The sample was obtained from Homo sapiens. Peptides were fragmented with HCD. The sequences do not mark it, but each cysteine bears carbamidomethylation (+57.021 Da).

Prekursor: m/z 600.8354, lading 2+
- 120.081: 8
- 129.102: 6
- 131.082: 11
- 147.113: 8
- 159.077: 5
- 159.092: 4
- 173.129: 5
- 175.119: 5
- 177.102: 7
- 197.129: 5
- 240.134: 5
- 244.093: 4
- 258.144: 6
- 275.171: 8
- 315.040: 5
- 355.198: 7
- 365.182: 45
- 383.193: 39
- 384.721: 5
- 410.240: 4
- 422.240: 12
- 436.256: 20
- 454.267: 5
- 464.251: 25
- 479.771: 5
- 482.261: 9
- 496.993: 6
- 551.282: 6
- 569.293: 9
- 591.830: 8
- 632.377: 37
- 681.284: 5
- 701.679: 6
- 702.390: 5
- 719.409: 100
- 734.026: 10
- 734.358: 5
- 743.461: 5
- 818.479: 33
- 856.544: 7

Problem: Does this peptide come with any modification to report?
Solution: Yes; cyclisation to pyroglutamate on the N-terminus.

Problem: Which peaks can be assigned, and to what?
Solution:
147.113: y1
275.171: y2
422.240: y3
632.377: y5
719.409: y6
818.479: y7
383.193: b4
482.261: b5
569.293: b6
129.102: y1-H2O
258.144: y2-NH3
479.771: y9-H2O++
365.182: b4-H2O
464.251: b5-H2O
551.282: b6-H2O
197.129: a2
355.198: a4
454.267: a5
591.830: p-H2O++
131.082: int(GT-CO)
159.077: int(GT)
120.081: immonium F

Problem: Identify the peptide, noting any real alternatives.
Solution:
- (pyro)-QIGTVSPLFQK	firm

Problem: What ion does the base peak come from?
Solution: The peak at m/z 719.409 is y6: the last 6 residues (SPLFQK), charge 1+.

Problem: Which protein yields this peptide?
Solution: Methionine--tRNA ligase, cytoplasmic (MARS1, P56192), residues 794 to 804.